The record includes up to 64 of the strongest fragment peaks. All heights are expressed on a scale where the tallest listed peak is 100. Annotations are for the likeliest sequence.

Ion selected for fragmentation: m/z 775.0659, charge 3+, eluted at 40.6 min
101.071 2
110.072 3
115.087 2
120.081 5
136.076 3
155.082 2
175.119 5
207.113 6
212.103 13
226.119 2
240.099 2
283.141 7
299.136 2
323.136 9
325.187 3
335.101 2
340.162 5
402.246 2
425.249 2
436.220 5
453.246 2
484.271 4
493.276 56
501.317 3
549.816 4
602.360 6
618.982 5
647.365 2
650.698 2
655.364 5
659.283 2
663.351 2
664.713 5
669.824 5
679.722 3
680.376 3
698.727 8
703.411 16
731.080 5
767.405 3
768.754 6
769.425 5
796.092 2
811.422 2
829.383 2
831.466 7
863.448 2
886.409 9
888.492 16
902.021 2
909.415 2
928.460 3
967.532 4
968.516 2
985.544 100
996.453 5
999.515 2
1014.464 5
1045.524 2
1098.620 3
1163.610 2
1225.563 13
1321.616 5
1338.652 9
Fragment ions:
- y1 +R, 175.12
- y3 +QV, 402.25
- y4 +V, 501.32
- y5 +T, 602.36
- y6 +T, 703.41
- y7 +Q, 831.47
- y8 +G, 888.49
- y9 +P, 985.54
- y9(2+), 493.28
- y10 +L, 1098.62
- y10(2+), 549.82
- y12(2+) +PN, 655.36
- b4, 340.16
- b5 +L, 453.25
- b8 +GGL, 680.38
- b9 +S, 767.41
- b11 +C(+57.02)S, 1014.46
- b13 +PN, 1225.56
- b14 +L, 1338.65
- y9-H2O, 967.53
- y9-NH3, 968.52
- y9-H2O(2+), 484.27
- b4-NH3, 323.14
- b5-NH3, 436.22
- b8-NH3, 663.35
- b10-H2O, 909.42
- b11-H2O, 996.45
- b14-NH3, 1321.62
- a5, 425.25
- GP internal, 155.08
- PN internal, 212.10
- GPA internal, 226.12
- PGQ internal, 283.14
- SPN internal, 299.14
- PNL internal, 325.19
- SC(+57.02)S internal, 335.10
- Imm-Q, 101.07
Peptide call: NGPALGGLSC(+57.02)SPNLPGQTTVQVR
Certainty: near certain
Also possible: none
Mods: carbamidomethylation on C10
Bonds covered: 14 of 22
From protein: RNA-binding E3 ubiquitin-protein ligase MEX3C (MEX3C, Q5U5Q3)
Protein positions: 310-332
Species: Homo sapiens

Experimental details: Species: Homo sapiens. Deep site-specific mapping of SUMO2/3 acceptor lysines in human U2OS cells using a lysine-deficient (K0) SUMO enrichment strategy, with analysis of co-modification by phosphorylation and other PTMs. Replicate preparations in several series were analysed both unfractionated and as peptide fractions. Conditions of this sample: strain: U2OS; material: cells; method: Q Exactive HF; fraction: F6. Digestion enzyme: trypsin. Spectra were acquired by HCD fragmentation.